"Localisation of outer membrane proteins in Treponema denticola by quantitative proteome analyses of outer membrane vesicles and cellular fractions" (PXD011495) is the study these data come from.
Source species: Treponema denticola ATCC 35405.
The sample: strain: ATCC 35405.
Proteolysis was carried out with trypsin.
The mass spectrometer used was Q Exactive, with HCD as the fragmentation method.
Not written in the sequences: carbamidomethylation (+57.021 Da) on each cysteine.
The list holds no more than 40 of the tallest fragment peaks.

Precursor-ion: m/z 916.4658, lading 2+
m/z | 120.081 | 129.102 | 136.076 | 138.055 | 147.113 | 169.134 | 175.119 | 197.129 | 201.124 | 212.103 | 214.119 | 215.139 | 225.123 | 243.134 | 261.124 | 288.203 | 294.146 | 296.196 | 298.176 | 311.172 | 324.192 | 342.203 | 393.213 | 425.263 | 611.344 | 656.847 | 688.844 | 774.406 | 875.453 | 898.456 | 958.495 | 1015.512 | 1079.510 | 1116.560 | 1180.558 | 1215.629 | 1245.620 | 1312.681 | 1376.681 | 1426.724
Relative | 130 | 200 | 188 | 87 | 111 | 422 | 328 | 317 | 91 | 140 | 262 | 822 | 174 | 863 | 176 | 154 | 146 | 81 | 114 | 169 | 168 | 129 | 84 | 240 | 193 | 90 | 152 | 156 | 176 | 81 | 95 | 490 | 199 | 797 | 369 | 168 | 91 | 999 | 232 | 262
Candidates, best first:
1) ELVNPVTGM[Oxidation]TYWHIR: 0.99
Mods: oxidation on M9
Theoretical neutral mass: 1830.9087 Da
Explained intensity: 88%
Observed mass: 1830.917 Da
Assigned peaks:
* 136.076 = Y immonium
* 169.134 = int PV-CO
* 175.119 = y1
* 197.129 = int PV
* 201.124 = int VT
* 212.103 = int NP
* 214.119 = int VN
* 215.139 = a2
* 225.123 = b2-H2O
* 243.134 = b2
* 288.203 = y2
* 298.176 = int PVT
* 311.172 = int VNP
* 324.192 = b3-H2O
* 342.203 = b3
* 425.263 = y3
* 611.344 = y4
* 656.847 = y11-CH4SO^2
* 688.844 = y11^2
* 774.406 = y5
* 875.453 = y6
* 958.495 = y7-CH4SO
* 1015.512 = y8-CH4SO
* 1079.510 = y8
* 1116.560 = y9-CH4SO
* 1180.558 = y9
* 1215.629 = y10-CH4SO
* 1312.681 = y11-CH4SO
* 1376.681 = y11
* 1426.724 = y12-CH4SO